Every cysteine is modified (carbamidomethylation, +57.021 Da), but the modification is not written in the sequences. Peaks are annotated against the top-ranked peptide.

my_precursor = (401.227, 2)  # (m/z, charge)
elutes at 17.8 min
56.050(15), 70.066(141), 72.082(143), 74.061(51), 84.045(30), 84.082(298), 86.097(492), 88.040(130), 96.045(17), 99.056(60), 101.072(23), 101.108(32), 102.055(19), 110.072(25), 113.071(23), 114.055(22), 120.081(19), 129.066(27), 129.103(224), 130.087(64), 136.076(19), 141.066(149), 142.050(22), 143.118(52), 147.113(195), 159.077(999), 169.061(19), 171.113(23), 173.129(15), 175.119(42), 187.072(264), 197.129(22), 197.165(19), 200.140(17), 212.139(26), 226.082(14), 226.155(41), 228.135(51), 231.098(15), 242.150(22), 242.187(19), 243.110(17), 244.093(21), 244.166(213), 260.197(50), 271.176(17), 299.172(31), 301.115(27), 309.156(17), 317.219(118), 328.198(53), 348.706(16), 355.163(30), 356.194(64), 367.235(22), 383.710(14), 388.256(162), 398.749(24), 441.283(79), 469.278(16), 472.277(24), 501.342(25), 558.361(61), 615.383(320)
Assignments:
84.082	K-NH3 immonium
86.097	L/I immonium
88.040	a(1)
101.072	AG-CO internal
101.108	K immonium
129.066	AG internal
129.103	y(1)-H2O
130.087	y(1)-NH3
143.118	GI-CO internal
147.113	y(1)
159.077	a(2)
169.061	b(2)-H2O
171.113	GI internal
187.072	b(2)
226.082	b(3)-H2O
228.135	GGI internal
242.150	GIA internal
242.187	y(2)-H2O
244.093	b(3)
260.197	y(2)
299.172	AGGI internal
301.115	b(4)
317.219	y(3)
388.256	y(4)
501.342	y(5)
558.361	y(6)
615.383	y(7)
Match: DAGGIAGLK
Assignment confidence: 0.99
Elemental formula: C34H60N10O12
Calculated mass: 800.4392 Da
Matched intensity: 71%
Bond coverage: 7 of 8
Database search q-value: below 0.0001
From protein: Amino acid transporter heavy chain SLC3A2 (Slc3a2, P10852)
Position in protein: 130-138
Measured neutral mass: 800.439 Da
Residues the ladder does not order: D1-A2

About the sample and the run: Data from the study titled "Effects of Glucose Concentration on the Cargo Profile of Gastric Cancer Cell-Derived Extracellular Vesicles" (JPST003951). Species of origin: Mus musculus. Conditions of this sample: strain: GAN-KP gastric cancer cells; material: extracellular vesicles from conditioned medium. Proteolysis: trypsin. Acquisition was done on Q Exactive.